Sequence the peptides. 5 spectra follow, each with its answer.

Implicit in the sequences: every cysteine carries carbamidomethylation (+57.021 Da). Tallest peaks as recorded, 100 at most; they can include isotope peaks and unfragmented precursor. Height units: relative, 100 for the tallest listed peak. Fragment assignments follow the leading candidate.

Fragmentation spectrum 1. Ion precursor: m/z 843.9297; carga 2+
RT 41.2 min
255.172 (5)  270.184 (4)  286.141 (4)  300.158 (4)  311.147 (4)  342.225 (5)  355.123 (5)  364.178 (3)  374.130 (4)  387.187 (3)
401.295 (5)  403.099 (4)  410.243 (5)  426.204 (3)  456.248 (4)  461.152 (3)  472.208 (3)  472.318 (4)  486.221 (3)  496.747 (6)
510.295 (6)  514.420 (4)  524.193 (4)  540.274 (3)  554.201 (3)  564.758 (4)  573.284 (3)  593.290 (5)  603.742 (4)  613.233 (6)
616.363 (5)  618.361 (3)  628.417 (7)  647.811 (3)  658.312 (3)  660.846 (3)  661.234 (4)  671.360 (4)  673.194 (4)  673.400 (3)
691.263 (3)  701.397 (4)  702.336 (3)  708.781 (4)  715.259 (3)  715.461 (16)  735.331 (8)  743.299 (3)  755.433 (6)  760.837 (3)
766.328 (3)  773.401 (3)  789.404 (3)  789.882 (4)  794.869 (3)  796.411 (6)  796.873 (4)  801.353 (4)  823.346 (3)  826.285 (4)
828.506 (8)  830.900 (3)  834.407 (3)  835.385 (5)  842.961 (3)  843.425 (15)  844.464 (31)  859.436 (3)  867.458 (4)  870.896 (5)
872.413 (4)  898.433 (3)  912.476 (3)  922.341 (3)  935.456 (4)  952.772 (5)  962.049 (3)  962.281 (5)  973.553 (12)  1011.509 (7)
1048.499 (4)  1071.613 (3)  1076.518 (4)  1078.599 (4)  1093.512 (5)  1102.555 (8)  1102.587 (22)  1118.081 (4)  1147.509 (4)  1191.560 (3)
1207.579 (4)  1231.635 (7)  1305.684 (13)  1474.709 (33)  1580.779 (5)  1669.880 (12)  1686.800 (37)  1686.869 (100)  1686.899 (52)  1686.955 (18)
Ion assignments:
401.295  y3 +LLR
628.417  y5 +NL
715.461  y6 +S
973.553  y8 +EE
1102.587  y9 +E
1231.635  y10 +E
702.336  y12^2 +GD
1474.709  y13 +A
456.248  b5
1686.869  precursor
Suggested sequence: LVAGDEEEESNLLLR - fairly confident, 90%
Bond coverage: 8 of 14
Measured neutral mass: 1685.845 Da

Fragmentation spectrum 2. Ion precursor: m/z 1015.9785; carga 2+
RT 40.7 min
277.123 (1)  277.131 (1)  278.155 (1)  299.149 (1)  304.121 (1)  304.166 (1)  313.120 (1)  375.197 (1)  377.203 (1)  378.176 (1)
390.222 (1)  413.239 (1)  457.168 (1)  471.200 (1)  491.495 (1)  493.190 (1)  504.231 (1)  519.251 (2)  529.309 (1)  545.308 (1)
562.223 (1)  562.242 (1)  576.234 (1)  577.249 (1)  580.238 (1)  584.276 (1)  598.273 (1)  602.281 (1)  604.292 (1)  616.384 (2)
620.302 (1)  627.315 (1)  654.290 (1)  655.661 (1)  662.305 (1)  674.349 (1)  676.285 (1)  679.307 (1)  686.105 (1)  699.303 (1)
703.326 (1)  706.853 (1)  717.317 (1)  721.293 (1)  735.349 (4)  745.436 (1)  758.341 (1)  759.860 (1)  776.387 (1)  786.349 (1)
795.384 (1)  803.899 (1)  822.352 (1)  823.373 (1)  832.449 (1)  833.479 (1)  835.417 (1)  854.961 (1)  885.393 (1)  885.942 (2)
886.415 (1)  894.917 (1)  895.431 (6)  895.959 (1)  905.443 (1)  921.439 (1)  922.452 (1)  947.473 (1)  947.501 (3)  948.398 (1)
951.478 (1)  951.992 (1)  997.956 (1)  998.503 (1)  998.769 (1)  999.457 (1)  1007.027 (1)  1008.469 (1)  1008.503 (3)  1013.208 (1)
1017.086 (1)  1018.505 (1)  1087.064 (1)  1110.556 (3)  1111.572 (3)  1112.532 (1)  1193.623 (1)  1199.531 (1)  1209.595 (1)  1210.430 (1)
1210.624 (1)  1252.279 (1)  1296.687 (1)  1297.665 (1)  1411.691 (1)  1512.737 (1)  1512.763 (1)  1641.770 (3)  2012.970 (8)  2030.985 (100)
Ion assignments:
304.166  y2 +ER
616.384  y5 +KLA
745.436  y6 +E
1110.556  y9 +YDS
1411.691  y12 +DSV
1512.737  y13 +T
1641.770  y14 +E
951.478  y16^2 +LF
519.251  b4
620.302  b5 +T
921.439  b8 +DSV
1199.531  b10 +YD
886.415  y15-17^2
717.317  b6-18
2030.985  precursor
Suggested sequence: ELFETDSVYDSEKLAER - fairly confident, 90%
Bond coverage: 9 of 16
Measured neutral mass: 2029.942 Da

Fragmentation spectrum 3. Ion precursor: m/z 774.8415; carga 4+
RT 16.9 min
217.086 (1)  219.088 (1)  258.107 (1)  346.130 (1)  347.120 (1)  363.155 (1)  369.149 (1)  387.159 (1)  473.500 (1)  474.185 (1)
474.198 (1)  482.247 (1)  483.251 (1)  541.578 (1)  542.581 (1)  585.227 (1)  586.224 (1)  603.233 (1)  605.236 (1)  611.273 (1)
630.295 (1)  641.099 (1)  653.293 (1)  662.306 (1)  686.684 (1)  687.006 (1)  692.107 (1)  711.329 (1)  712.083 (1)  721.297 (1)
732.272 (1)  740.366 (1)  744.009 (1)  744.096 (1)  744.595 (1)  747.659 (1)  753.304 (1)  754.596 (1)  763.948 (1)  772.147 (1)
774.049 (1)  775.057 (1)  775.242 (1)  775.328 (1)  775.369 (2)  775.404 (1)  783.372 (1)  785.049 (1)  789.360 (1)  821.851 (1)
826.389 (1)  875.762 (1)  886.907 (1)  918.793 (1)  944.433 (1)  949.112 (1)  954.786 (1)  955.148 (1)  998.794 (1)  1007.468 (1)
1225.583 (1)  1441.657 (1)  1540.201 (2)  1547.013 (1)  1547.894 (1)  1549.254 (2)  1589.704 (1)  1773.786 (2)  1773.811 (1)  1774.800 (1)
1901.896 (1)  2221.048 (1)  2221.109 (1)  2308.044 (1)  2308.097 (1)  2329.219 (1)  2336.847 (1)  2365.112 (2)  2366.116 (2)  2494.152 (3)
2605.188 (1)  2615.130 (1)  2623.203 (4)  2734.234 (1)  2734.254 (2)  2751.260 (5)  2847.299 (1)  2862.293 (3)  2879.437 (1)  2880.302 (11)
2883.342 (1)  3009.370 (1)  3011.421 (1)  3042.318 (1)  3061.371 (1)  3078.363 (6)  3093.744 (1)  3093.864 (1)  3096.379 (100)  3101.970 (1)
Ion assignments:
482.247  y4
1589.704  y13
1773.786  y15 +PS
1901.896  y16 +K
2221.048  y18 +YR
2308.097  y19 +S
2365.112  y20 +G
2494.152  y21 +E
2623.203  y22 +E
2751.260  y23 +Q
2880.302  y24 +E
3009.370  y25 +E
217.086  b2 +SE
346.130  b3 +E
474.185  b4 +Q
603.233  b5 +E
732.272  b6 +E
662.306  b11^2
2615.130  b22
2605.188  y22-18
2734.234  y23-17
2862.293  y24-18
585.227  b5-18
653.293  b11-18^2
3096.379  precursor
387.159  int. EEQ
1774.800  y15+i
2366.116  y20+i
Suggested sequence: SEEQEEGSYRKPSYGRSEEQEEGSYR - fairly confident, 90%
Bond coverage: 12 of 25
Measured neutral mass: 3095.337 Da

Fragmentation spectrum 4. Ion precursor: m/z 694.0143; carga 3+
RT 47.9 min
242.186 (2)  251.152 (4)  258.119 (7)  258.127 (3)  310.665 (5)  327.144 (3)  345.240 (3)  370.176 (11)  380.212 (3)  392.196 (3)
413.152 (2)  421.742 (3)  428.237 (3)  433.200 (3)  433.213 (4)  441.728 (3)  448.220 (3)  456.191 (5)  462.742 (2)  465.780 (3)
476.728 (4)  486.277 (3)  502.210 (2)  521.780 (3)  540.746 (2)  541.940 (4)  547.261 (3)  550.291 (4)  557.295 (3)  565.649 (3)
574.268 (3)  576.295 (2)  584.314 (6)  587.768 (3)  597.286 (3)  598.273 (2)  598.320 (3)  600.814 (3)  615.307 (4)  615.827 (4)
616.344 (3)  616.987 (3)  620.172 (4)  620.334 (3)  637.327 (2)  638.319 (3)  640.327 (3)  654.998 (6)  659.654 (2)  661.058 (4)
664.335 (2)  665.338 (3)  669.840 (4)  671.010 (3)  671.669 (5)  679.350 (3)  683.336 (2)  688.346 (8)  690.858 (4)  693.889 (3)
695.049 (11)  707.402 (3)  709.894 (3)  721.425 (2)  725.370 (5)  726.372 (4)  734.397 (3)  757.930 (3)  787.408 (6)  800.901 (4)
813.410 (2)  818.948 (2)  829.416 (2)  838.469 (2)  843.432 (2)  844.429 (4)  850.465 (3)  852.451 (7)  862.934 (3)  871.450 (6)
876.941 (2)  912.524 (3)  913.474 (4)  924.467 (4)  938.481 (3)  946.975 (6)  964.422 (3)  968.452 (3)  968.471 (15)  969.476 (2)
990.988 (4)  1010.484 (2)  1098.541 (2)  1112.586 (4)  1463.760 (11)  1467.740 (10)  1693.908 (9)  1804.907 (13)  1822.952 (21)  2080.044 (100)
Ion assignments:
370.176  y3 +HDV
310.665  y5^2 +HL
968.452  y8 +SFN
669.840  y11^2 +QLE
1693.908  y14 +NLK
1822.952  y15 +E
258.127  b2 +AW
1112.586  b9
924.467  b15^2
540.746  y9-17^2
597.286  y10-17^2
1804.907  y15-18
725.370  b6-17
852.451  b7-18
665.338  b11-17^2
688.346  precursor-17^3
2080.044  precursor
726.372  b6-17+i
Suggested sequence: AWENLKQLESFNHLHDV - fairly confident, 90%
Bond coverage: 7 of 16
Measured neutral mass: 2079.021 Da

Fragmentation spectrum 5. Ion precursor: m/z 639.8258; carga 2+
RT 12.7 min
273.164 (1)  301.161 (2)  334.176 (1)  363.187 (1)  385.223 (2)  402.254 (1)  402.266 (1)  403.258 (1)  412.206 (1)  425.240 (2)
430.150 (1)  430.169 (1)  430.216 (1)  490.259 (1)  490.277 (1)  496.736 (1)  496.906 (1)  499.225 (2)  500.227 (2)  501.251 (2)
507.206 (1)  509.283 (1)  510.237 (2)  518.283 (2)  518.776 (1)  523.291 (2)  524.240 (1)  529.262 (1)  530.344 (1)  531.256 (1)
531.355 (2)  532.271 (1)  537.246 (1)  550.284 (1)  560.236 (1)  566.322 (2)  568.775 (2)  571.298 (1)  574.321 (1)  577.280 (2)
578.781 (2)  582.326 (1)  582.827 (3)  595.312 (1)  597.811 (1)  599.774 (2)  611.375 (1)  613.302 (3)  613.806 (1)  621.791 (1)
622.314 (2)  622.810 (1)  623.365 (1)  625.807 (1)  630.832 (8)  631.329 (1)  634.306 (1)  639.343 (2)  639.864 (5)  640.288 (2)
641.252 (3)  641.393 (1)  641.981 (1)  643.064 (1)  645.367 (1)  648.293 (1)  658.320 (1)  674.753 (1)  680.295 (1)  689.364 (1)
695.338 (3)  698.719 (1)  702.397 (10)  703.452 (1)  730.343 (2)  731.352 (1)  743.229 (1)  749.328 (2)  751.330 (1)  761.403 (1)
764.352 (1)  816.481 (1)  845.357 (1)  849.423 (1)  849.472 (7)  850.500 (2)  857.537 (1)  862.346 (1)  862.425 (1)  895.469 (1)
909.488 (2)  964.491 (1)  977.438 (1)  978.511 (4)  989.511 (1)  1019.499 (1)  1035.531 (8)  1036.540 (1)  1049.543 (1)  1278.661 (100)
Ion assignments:
402.254  y3 +NIR
530.344  y4 +K
645.367  y5 +D
702.397  y6 +G
849.472  y7 +F
425.240  y7^2
978.511  y8 +E
1035.531  y9 +G
385.223  y3-17
560.236  b5-17
630.832  precursor-18^2
1278.661  precursor
403.258  y3+i
631.329  precursor-18^2+i
1036.540  y9+i
Suggested sequence: DKGEFGDKNIR - fairly confident, 90%
Bond coverage: 7 of 10
Measured neutral mass: 1277.637 Da

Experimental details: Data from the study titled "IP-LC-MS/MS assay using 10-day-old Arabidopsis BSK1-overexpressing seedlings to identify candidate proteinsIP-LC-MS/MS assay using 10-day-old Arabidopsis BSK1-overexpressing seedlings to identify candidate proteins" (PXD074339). Sampled organism(s): Arabidopsis thaliana. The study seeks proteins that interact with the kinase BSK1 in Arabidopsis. The sample: material: seedlings; time: 10 days; extract: anti-GFP immunoprecipitation. The proteins had been digested by trypsin. Peptides were fragmented with CID and the spectra were recorded on timsTOF Pro.